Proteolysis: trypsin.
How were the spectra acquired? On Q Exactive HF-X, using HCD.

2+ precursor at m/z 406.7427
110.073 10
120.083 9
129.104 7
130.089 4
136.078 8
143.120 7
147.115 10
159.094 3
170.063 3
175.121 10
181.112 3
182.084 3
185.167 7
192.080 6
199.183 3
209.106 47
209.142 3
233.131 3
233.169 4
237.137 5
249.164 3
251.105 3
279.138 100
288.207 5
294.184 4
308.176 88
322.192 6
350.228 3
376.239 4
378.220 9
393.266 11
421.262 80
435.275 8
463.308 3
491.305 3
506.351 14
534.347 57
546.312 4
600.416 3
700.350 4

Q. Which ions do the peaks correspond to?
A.
110.073 immonium H
136.078 immonium Y
181.112 a2
182.084 y1
209.106 b2
209.142 HV-CO internal
237.137 HV internal
279.138 y2
308.176 b3
393.266 a4
421.262 b4
463.308 HVIL internal
506.351 a5
534.347 b5

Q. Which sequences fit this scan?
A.
#1 AHVILPY (confidence 0.95)

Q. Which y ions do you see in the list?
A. y1 and y2.

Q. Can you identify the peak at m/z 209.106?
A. The m/z 209.106 peak is b2, meaning the first 2 residues (AH), charge 1+.